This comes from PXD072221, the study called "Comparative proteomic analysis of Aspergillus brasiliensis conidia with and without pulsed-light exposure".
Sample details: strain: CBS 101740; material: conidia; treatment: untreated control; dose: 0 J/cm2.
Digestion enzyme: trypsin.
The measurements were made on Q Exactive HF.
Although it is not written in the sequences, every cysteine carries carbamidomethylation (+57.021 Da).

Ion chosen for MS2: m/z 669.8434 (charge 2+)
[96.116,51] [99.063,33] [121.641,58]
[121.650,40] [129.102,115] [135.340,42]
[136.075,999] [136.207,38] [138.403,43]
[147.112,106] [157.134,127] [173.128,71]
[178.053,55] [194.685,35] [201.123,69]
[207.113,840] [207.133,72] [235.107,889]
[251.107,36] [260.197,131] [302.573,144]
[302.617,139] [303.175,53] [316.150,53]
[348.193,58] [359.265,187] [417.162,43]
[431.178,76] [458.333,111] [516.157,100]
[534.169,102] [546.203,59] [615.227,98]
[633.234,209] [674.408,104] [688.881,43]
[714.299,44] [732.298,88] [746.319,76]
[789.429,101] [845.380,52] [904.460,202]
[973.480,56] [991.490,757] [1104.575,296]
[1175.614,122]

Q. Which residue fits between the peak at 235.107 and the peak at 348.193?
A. It works out to 113.086, which fits leucine or isoleucine (L/I) (residue mass 113.084).

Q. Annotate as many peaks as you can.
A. 147.11 y1, 260.20 y2, 359.27 y3, 458.33 y4, 674.41 y6, 789.43 y7, 904.46 y8, 991.49 y9, 1104.58 y10, 1175.61 y11, 235.11 b2, 348.19 b3, 129.10 y1-H2O, 973.48 y9-H2O, 207.11 a2, 173.13 internal IS-CO, 201.12 internal IS, 316.15 internal ISD, 431.18 internal ISDD, 136.08 imm. Y

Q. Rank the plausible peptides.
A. {"YAISDDSEVVLK": "99%"}

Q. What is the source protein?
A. Phosphatidylserine decarboxylase (ASPBRDRAFT_49221, A0A1L9U396), residues 190 to 201.

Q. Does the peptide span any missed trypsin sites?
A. Zero missed sites.